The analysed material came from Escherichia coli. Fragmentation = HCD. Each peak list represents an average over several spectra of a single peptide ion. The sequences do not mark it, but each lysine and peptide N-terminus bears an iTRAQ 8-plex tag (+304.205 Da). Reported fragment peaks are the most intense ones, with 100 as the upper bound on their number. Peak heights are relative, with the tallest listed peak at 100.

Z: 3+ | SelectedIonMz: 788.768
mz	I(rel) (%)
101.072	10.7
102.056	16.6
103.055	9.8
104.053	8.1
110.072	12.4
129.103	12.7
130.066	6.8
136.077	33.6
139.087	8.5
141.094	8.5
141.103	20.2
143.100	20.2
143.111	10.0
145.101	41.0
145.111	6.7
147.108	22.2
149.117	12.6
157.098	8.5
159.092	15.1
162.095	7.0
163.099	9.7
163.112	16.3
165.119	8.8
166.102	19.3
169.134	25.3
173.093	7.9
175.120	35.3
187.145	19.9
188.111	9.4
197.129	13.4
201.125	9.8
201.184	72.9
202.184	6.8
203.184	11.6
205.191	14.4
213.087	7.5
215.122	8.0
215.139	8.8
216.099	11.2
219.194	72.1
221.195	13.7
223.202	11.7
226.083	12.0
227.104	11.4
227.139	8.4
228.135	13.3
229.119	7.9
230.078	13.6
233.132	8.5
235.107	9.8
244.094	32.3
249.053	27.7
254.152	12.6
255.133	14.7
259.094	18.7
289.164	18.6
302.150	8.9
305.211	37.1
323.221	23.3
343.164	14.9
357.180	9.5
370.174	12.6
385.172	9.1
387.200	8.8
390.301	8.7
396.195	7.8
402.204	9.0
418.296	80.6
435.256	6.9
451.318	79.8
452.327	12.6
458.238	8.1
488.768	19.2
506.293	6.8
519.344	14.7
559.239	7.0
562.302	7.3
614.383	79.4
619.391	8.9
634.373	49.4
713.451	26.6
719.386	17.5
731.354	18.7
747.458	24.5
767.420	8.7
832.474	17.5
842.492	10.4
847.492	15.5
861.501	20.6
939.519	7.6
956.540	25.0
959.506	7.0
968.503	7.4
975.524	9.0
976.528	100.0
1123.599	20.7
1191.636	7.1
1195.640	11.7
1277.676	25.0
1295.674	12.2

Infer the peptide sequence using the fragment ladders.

For the precursor at m/z 788.768 in charge state 3+, the neutral mass is 2363.282 Da.

y ladder (C-terminus first), start = water + proton (19.018):
y1 451.318: +432.300 = K(+304.21)
y2 614.383: +163.065 = Y
y3 713.451: +99.068 = V
y4 842.492: +129.041 = E
y5 956.540: +114.048 = N
Interval from the last y ion to the full peptide (MH+): 1407.75 = a stretch that the mass alone does not identify

b ladder as read from the N-terminus, with a proton (1.007) as the base:
b1 418.296: +417.289 = L/I with the terminal +304.21
b2 519.344: +101.048 = T
b3 634.373: +115.029 = D
b4 747.458: +113.085 = L/I
b5 861.501: +114.043 = N
b6 976.528: +115.027 = D
b7 1123.599: +147.071 = F
b9 1295.674: +172.075 = a gap (could be A + T, in either order)

Across the two ladders, b 1295.674 to the complement of y 956.540: 113.08 = L/I

These singly charged ions give only part of the sequence: LTDLNDF<172.075>LNEVYK. Each L may be isoleucine.

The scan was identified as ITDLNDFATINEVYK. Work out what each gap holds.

172.075: AT, 172.085 by calculation
The whole peptide comes to 2363.283 Da, against 2363.282 measured.

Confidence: high
Labelled peaks:
ion	m/z
imm(E)	102.056
imm(Y)	136.077
tag ion	305.211
int. DLN	343.164
int. INE	357.180
a1	390.301
b1	418.296
y1	451.318
y1+i	452.327
b2	519.344
y2	614.383
b3	634.373
y3	713.451
b4	747.458
y4	842.492
b5	861.501
y5-NH3	939.519
y5	956.540
b6-NH3	959.506
b6	976.528
b7	1123.599
b9-H2O	1277.676
b9	1295.674